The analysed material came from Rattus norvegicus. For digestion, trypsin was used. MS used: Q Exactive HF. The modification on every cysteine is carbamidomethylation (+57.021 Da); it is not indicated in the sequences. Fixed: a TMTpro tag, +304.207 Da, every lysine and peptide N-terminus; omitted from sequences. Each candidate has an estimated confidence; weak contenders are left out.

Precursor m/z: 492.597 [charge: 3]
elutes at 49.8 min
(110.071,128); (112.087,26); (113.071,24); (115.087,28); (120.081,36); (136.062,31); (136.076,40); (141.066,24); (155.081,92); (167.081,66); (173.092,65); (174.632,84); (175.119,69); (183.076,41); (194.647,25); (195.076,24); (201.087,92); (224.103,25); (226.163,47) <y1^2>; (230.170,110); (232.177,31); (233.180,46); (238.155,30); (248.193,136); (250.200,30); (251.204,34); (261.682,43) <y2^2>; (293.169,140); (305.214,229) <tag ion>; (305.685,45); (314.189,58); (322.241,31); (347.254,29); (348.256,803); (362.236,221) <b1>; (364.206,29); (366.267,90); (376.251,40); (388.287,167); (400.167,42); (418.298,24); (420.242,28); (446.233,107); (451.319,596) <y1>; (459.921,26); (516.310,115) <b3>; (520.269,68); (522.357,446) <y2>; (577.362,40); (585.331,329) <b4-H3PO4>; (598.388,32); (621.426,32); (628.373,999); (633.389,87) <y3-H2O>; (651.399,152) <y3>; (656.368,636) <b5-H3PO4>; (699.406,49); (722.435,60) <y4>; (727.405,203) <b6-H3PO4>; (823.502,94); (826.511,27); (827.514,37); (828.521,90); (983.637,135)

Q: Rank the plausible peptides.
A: GPGS[Phospho]AAEAK
Estimated confidence: 99%

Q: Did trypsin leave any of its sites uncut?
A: There are none.

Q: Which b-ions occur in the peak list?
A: b1 and b3.

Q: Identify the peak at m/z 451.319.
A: The identity of the m/z 451.319 peak is y1: the last residue (K), charge 1+.